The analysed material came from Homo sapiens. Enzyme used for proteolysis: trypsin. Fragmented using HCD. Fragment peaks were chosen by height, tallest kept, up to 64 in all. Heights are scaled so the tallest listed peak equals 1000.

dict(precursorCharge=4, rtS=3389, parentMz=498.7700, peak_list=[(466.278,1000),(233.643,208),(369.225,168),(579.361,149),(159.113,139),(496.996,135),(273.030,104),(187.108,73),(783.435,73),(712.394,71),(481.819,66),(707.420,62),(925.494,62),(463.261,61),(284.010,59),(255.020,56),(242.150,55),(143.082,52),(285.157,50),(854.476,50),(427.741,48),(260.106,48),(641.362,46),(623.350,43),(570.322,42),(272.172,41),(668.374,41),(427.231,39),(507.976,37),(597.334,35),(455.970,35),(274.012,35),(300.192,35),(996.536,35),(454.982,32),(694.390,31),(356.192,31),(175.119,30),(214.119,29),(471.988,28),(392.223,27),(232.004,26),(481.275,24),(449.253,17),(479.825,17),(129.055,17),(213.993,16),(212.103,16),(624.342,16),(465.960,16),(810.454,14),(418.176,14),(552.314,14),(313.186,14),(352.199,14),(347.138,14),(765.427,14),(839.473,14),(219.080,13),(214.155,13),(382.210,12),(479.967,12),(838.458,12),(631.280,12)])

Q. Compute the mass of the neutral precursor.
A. M = (m/z − 1.00728) × 4 = 1991.051 Da.

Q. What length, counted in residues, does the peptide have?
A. It contains 21 residues.

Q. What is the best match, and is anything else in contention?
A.
- SVLQAAAAAAAAASMQLPPPR (prob. 90%)

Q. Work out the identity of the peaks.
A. internal-AA (143.08); a2 (159.11); y1 (175.12); b2 (187.11); internal-AAA (214.12); internal-LQ-CO (214.16); internal-SM (219.08); y4++ (233.64); internal-LQ (242.15); internal-MQ (260.11); y2 (272.17); internal-AAAA (285.16); b3 (300.19); internal-LQA (313.19); internal-SMQ (347.14); y3-NH3 (352.20); y3 (369.23); internal-ASMQ (418.18); y4-NH3 (449.25); y4 (466.28); b5-H2O (481.28); b6-H2O (552.31); b6 (570.32); y5 (579.36); b7-H2O (623.35); b7-NH3 (624.34); b7 (641.36); b8-H2O (694.39); y6 (707.42); b8 (712.39); b9-H2O (765.43); b9 (783.44); y7 (838.46); b10 (854.48); b12 (996.54)